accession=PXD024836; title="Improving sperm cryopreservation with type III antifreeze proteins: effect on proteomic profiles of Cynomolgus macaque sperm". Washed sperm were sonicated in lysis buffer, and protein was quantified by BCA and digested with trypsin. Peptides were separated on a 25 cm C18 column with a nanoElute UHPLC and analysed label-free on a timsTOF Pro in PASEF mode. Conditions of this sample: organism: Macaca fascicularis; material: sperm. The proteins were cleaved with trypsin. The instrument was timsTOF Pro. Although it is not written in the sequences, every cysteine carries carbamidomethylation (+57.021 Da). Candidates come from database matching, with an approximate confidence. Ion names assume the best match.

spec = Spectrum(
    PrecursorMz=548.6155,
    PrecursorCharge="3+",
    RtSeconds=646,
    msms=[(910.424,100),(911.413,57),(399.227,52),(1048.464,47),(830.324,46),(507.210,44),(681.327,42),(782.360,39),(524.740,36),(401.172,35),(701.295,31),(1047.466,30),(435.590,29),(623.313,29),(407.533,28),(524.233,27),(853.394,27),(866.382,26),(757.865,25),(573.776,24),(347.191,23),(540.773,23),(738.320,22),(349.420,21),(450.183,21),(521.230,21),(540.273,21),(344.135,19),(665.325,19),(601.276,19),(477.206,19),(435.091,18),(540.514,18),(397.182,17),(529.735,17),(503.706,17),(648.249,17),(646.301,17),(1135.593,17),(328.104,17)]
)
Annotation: y3 +EAK 347.191 | y7 782.360 | y8 +A 853.394 | y9 +G 910.424 | y10 +H 1047.466 | y10^2 524.233 | y11^2 +V 573.776 | y12^2 +V 623.313 | b3 +LK(carb)N 399.227
Suggested sequence: LK(carb)NVVHGASNAYEAK
Confidence: highly likely
Runners-up: (carb)-LKNVVHGASNAYEAK (less likely)
Mods: carbamylation on K2
Chemical formula: C71H114N22O23
Calculated mass: 1642.8427 Da
Intensity explained: 30%
Bonds covered: 7 of 14
Precursor neutral mass: 1642.825 Da
Residues the ladder does not order: L1-N3, S9-Y12, E13-K15